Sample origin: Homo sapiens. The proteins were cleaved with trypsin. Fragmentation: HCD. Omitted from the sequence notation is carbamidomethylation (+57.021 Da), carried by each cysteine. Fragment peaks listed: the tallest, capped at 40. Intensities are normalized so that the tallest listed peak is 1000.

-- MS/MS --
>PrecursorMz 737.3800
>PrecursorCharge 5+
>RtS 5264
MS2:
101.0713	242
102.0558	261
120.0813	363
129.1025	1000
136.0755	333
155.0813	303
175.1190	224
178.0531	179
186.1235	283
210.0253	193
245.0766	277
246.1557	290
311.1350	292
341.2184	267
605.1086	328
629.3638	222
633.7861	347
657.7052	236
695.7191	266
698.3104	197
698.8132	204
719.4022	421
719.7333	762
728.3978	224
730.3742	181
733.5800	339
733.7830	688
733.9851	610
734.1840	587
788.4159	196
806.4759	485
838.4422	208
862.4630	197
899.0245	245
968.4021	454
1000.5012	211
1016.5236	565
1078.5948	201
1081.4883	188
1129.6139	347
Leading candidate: Q[Deamidated]AQQERDELADEIANSSGKGALALEEKRRLEAR
Certainty: tentative, 50%
Next best: QAQQ[Deamidated]ERDELADEIANSSGKGALALEEKRRLEAR (speculative, 15%); QAQ[Deamidated]QERDELADEIANSSGKGALALEEKRRLEAR (speculative, 15%); QAQQERDELADEIANSSGKGALALEEKRRLEAR at M+1 (speculative, 5%)
Measured neutral mass: 3681.864 Da
Peak assignments for the first candidate: 101.0713 [imm Q], 102.0558 [a1], 175.1190 [y1], 246.1557 [y2], 311.1350 [b3-H2O], 657.7052 [y18+++], 695.7191 [y19+++], 719.4022 [y20+++], 719.7333 [y20+++ isotope], 733.7830 [precursor-H2O^5], 733.9851 [precursor-NH3^5], 734.1840 [precursor-NH3^5 isotope], 806.4759 [y14++], 838.4422 [y23+++], 899.0245 [y16++], 968.4021 [b8-H2O], 1078.5948 [y20++], 1081.4883 [b9-H2O]